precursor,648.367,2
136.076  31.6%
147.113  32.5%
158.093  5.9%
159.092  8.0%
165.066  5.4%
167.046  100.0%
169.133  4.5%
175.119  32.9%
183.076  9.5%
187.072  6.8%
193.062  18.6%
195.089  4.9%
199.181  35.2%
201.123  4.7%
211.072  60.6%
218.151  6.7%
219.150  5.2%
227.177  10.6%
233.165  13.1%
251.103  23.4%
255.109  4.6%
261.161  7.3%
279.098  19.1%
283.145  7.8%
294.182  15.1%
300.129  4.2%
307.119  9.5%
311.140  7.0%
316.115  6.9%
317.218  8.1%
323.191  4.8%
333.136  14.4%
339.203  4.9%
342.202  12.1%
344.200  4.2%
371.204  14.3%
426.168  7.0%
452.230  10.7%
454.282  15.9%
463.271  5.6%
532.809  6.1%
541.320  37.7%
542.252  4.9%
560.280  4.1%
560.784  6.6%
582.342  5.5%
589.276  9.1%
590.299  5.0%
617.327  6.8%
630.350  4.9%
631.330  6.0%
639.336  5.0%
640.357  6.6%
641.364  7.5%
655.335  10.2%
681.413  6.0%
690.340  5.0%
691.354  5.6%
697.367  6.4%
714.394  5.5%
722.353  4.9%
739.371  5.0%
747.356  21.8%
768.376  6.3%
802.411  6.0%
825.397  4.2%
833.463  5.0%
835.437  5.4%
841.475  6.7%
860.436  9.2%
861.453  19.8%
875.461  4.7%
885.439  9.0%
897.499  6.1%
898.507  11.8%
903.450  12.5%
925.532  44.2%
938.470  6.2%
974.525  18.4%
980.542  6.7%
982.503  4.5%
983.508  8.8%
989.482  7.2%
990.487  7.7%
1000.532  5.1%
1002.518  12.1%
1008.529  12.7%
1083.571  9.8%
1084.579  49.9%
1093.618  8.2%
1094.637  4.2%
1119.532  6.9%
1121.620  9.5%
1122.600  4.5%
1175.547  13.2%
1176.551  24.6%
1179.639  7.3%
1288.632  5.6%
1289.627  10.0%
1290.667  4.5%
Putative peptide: VDRPFVFFIR [99%]
Mods: none | Chemical formula: C64H94N16O13 | Calculated mass: 1294.7186 Da | Backbone bonds with an ion: 7 of 9 | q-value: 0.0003 | Measured neutral mass: 1294.719 Da | Order taken from the database: V1-D2, P4-F5
Peak identities:
y1-NH3+	158.093
y1+	175.119
b3+	371.204
y7++	463.271
y8-NH3++	532.809
y8++	541.320
y4+	582.342
y5+	681.413
b6-NH3+	697.367
b6+	714.394
b7+	861.453
y7+	925.532
a8+	980.542
b8+	1008.529
a9+	1093.618
b9+	1121.620
y9-NH3+	1179.639

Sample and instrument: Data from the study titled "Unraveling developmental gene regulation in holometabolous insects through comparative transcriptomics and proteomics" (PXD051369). Sample source (organism): Bombyx mori. Conditions of this sample: material: whole animal; time: pupa, day 3 post-pupation; stage: pupa. Proteins were digested with trypsin. The instrument was Orbitrap Exploris 480, and the fragmentation method was HCD.